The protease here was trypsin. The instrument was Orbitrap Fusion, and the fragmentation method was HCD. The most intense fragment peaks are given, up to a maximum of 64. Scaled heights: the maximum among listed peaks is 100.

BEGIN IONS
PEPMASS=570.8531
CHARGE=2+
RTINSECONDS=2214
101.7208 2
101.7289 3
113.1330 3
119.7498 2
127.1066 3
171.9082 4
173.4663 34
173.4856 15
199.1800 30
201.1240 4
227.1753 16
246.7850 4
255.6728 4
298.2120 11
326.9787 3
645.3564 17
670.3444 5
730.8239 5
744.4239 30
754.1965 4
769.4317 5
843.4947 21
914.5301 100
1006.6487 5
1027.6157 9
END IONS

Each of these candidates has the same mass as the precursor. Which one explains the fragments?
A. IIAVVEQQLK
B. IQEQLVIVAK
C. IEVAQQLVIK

A, peptide IIAVVEQQLK. Matched b and y ion counts: 7 for A, 1 for B and 1 for C.

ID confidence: 99%
Peak annotations: 199.18 a2; 227.18 b2; 298.21 b3; 645.36 y5; 744.42 y6; 843.49 y7; 914.53 y8; 1027.62 y9